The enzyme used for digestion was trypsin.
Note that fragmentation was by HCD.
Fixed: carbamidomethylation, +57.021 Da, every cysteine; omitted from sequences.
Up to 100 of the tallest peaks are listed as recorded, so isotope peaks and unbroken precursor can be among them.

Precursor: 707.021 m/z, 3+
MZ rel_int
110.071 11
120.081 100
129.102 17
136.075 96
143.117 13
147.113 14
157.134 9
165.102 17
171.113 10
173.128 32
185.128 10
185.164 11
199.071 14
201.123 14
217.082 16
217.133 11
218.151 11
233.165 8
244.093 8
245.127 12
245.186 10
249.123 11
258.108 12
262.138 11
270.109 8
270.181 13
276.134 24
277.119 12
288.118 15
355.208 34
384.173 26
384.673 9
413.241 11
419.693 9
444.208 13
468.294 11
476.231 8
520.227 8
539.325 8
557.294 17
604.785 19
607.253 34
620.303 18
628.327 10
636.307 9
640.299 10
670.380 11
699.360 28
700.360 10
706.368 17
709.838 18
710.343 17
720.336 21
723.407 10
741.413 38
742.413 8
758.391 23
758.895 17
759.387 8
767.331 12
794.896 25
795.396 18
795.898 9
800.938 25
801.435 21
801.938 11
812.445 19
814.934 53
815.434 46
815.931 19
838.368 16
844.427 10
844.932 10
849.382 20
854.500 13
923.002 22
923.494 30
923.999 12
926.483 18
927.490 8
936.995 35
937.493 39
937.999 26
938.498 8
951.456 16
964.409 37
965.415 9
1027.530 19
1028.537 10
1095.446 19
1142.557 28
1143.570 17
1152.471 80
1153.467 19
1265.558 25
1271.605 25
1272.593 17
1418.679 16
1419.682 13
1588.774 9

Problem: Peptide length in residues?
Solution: The peptide has 19 residues.

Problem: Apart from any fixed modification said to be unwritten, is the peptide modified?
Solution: The answer is no.

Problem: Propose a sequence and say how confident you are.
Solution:
1. SLQDIIAILGMDELSEEDK [99%]

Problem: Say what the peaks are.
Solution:
y1-H2O	129.102
y1	147.113
a2	173.128
b2	201.123
y2	262.138
internal DIIA	413.241
b4	444.208
y4	520.227
b5	557.294
y5	607.253
b6	670.380
y6	720.336
b7-H2O	723.407
b7	741.413
b7 isotope	742.413
y7	849.382
b8	854.500
y17-NH3++	951.456
y8	964.409
y8 isotope	965.415
y9	1095.446
y10	1152.471
y10 isotope	1153.467
y11	1265.558

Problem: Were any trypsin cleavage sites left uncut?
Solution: None.